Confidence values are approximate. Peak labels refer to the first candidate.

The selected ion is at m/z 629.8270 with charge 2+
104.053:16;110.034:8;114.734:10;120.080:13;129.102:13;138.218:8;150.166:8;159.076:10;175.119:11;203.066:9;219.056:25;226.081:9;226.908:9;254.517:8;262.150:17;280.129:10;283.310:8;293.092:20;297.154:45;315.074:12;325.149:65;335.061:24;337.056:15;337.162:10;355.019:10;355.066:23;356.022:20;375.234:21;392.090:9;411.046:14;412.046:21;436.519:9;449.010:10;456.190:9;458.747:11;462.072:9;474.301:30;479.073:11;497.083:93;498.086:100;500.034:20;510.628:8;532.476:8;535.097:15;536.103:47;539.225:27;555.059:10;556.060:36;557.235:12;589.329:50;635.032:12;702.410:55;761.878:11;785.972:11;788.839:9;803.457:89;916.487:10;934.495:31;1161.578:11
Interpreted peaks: y(7) (803.457) | b(3) (325.149) | y(6) (702.410) | y(5) (589.329) | a(3) (297.154) | y(8) (934.495) | y(4) (474.301) | b(5)-H2O (539.225) | y(3) (375.234) | y(2) (262.150) | imm(M) (104.053) | b(5) (557.235) | y(1) (175.119) | y(8)-H2O(2+) (458.747) | y(8)-H2O (916.487) | b(2) (226.081) | b(4) (456.190)
Candidate: (-17.03)-QNVMTIDVLSR (0.99)
Theoretical neutral mass: 1257.6387 Da; Precursor mass error: +0.6 ppm; Intensity explained: 41%; From protein: Uncharacterized protein LOC116286868 (LOC116286868, A0A6P8H988); Order taken from the database: Q1-N2

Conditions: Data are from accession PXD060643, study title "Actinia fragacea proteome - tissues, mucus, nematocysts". organism=Actinia fragacea. Experimental condition: extract: SDT buffer protein extract, trypsin digest. Proteolysis was carried out with trypsin. Acquisition instrument: Q Exactive HF.